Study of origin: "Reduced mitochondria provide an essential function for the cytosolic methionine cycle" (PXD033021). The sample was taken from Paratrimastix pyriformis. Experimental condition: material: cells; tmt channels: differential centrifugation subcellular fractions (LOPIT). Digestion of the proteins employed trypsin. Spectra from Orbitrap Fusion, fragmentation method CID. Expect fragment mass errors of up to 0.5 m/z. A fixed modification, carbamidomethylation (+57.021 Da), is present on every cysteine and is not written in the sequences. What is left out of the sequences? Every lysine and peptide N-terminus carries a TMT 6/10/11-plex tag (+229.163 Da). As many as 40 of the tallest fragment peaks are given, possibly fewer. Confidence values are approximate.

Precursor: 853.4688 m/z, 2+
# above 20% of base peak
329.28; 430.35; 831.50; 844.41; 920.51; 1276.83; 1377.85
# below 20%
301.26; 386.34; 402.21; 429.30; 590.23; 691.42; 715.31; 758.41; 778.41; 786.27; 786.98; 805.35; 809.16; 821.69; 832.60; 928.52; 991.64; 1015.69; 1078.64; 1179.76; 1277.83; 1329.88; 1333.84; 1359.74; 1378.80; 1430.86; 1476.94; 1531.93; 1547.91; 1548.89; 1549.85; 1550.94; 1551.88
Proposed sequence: VTPTSAAASTGGVTTR
Chance of being right: 99%
Calculated mass: 1704.9209 Da; Explained intensity: 83%; Backbone bonds with an ion: 12 of 15; Taxon: Paratrimastix pyriformis; Order not fixed by the main ion series: G11-V13
Fragment ions: 301.26 [a1], 329.28 [b1], 402.21 [a2], 430.35 [b2], 590.23 [y6], 691.42 [y7], 715.31 [b5], 758.41 [a6], 778.41 [y8], 786.27 [b6], 831.50 [y9-18], 832.60 [y9-18 isotope], 844.41 [precursor-18^2], 920.51 [y10], 928.52 [b8], 991.64 [y11], 1015.69 [b9], 1078.64 [y12], 1179.76 [y13], 1276.83 [y14], 1277.83 [y14 isotope], 1329.88 [b13], 1359.74 [y15-18], 1377.85 [y15], 1378.80 [y15 isotope], 1430.86 [b14], 1531.93 [b15]